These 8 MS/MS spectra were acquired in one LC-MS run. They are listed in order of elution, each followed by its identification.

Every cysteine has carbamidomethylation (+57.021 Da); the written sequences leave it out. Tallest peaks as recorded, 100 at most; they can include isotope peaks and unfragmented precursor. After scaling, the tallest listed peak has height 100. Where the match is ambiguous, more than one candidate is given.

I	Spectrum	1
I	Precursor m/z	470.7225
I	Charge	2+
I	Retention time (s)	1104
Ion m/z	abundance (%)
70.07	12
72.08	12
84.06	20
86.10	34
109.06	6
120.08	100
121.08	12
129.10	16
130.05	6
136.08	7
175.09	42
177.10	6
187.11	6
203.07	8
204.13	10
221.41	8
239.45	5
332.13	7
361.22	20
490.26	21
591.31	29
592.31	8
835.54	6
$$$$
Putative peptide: DSFTESVR [99%]
Chemical formula: C39H61N11O16
Error: +0.7 ppm
Neutral mass: 939.430 Da
What each peak is:
72.08  immonium V
120.08  immonium F
121.08  immonium F isotope
187.11  int SV
203.07  b2
332.13  b3-H2O
361.22  y3
490.26  y4
591.31  y5
592.31  y5 isotope

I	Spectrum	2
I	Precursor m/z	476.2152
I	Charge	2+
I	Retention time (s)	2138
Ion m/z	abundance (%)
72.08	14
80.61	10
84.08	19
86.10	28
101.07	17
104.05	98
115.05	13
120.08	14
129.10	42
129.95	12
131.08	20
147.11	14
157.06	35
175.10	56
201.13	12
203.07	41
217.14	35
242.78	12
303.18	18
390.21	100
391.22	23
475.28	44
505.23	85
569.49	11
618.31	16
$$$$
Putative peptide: SDMIDSGAR [99%]
Chemical formula: C36H62N12O16S
Error: +3.3 ppm
Neutral mass: 950.416 Da
What each peak is:
86.10  immonium L/I
104.05  immonium M
203.07  b2
303.18  y3
390.21  y4
391.22  y4 isotope
505.23  y5
618.31  y6

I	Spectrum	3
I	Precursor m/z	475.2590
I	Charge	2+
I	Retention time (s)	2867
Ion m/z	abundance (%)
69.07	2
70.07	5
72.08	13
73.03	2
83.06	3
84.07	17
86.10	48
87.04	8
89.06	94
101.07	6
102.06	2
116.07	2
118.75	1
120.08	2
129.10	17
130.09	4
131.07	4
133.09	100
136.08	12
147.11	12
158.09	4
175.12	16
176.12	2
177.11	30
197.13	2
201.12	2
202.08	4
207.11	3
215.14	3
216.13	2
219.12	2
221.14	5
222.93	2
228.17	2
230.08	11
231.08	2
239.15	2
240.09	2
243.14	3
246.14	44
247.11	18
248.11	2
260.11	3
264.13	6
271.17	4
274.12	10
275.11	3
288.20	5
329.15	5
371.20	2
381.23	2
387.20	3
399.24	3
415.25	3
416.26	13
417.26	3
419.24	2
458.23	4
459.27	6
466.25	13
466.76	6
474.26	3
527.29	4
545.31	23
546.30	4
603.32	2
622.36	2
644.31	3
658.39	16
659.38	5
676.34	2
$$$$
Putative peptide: QYIEQIR [99%]
Chemical formula: C42H68N12O13
Error: +0.6 ppm
Neutral mass: 948.503 Da
What each peak is:
86.10  immonium L/I
101.07  a1
102.06  immonium E
136.08  immonium Y
158.09  y1-NH3
175.12  y1
176.12  y1 isotope
264.13  a2
271.17  y2-NH3
274.12  b2-H2O
288.20  y2
399.24  y3-NH3
416.26  y3
466.25  prec-H2O++
466.76  prec-H2O++ isotope
527.29  y4-H2O
545.31  y4
644.31  b5-H2O
658.39  y5

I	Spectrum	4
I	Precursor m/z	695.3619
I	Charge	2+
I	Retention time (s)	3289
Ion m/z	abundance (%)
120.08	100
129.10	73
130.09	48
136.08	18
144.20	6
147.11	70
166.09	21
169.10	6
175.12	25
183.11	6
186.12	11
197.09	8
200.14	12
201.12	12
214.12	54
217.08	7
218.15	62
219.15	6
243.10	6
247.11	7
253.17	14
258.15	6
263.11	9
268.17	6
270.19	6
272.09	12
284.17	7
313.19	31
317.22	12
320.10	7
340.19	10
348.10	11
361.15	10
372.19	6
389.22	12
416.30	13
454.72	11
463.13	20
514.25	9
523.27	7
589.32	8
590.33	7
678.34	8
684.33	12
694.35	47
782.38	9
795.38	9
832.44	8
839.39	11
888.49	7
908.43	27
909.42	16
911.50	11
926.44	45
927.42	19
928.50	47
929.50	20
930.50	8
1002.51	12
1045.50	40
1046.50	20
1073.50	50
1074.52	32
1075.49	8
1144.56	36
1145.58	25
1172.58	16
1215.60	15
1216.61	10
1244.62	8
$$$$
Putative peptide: LREYGYGSFVAK [99%]
Chemical formula: C65H96N16O18
Error: +0.3 ppm
Neutral mass: 1388.709 Da
What each peak is:
120.08  immonium F
129.10  y1-H2O
130.09  y1-NH3
136.08  immonium Y
147.11  y1
200.14  y2-H2O
201.12  y2-NH3
218.15  y2
219.15  y2 isotope
253.17  b2-NH3
270.19  b2
317.22  y3
454.72  b8-H2O++
782.38  b6
908.43  b8-H2O
909.42  b8-H2O isotope
926.44  b8
1073.50  b9
1172.58  b10

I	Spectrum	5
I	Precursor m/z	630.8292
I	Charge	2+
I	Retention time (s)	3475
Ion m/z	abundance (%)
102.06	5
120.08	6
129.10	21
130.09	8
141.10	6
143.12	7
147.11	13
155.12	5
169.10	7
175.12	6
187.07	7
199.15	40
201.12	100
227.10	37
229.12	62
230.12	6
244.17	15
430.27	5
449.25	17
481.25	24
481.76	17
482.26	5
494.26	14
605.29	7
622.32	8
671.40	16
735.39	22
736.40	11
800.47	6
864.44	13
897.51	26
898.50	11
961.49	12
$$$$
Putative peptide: DLAPEIQSM[+15.9949]IK [99%]
Chemical formula: C54H93N13O19S
Error: +0.6 ppm
Neutral mass: 1259.644 Da
What each peak is:
102.06  immonium E
129.10  y1-H2O
130.09  y1-NH3
141.10  int AP-CO
147.11  y1
169.10  int AP
201.12  a2
227.10  int PE
229.12  b2
230.12  b2 isotope
449.25  y8-CH4SO++
481.25  y8++
481.76  y8++ isotope
482.26  y8++ 2nd isotope
494.26  y4
605.29  y5-NH3
622.32  y5
864.44  y7
961.49  y8

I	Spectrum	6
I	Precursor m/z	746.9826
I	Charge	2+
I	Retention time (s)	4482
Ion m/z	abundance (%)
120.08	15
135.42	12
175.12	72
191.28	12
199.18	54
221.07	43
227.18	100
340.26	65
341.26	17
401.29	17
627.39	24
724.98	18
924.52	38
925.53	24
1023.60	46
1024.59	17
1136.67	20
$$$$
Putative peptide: LLIIVGTRPEIIR [90%]
Chemical formula: C69H125N19O17
Error: +0.4 ppm
Neutral mass: 1491.951 Da
What each peak is:
175.12  y1
199.18  a2
227.18  b2
340.26  b3
341.26  b3 isotope
401.29  y3
627.39  y5
924.52  y8-NH3
1023.60  y9-NH3
1024.59  y9-NH3 isotope
1136.67  y10-NH3

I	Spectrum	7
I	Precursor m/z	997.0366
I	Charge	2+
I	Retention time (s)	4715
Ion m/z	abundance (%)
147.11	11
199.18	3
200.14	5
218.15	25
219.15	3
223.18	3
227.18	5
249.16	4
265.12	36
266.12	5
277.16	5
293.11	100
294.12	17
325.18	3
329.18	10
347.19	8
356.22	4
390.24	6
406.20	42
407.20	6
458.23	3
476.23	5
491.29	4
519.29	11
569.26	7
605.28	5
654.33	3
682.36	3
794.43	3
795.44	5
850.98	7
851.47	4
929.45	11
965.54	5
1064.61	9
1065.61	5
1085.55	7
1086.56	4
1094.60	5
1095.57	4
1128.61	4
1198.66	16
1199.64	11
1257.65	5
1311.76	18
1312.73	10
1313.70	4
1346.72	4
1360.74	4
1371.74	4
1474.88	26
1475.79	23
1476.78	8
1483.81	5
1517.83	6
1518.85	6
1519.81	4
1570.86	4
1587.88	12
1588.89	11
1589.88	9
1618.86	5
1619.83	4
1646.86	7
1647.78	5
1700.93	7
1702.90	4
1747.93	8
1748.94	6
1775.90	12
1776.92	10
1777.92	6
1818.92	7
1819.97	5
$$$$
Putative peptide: YEILYIIRPNIEEEAK [99%]
Chemical formula: C92H145N21O28
Error: +0.9 ppm
Neutral mass: 1992.059 Da
What each peak is:
147.11  y1
200.14  y2-H2O
218.15  y2
219.15  y2 isotope
265.12  a2
266.12  a2 isotope
277.16  int LY
293.11  b2
294.12  b2 isotope
325.18  int PNI
329.18  y3-H2O
347.19  y3
390.24  int ILY
406.20  b3
407.20  b3 isotope
458.23  y4-H2O
476.23  y4
491.29  a4
519.29  b4
605.28  y5
682.36  b5
794.43  y13++
795.44  b6
850.98  y14++
929.45  y8
1064.61  b8
1065.61  b8 isotope
1085.55  y9
1086.56  y9 isotope
1198.66  y10
1371.74  b11-NH3
1517.83  b12
1570.86  y13-NH3
1587.88  y13
1588.89  y13 isotope
1589.88  y13 2nd isotope
1646.86  b13
1700.93  y14
1747.93  a14
1748.94  a14 isotope
1775.90  b14

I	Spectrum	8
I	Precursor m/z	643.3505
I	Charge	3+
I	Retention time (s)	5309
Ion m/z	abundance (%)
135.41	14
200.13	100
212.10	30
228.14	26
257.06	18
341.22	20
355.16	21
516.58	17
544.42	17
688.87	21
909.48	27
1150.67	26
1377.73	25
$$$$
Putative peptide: NLIPNPEQLLQQLHDR [90%]
Chemical formula: C84H138N26O26
Error: +1.1 ppm
Neutral mass: 1927.030 Da
What each peak is:
228.14  b2
341.22  b3
355.16  int PEQ
688.87  y11++
909.48  y7

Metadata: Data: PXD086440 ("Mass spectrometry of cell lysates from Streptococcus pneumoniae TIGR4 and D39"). The study's record names Streptococcus pneumoniae TIGR4 and Streptococcus pneumoniae D39. Conditions of this sample: strain: TIGR4; genotype: wild type; material: cell lysate; extract: size-exclusion fractions 4-5, >10 kDa, SDS-PAGE band. Enzyme used for proteolysis: trypsin. Spectrometer: Q Exactive HF.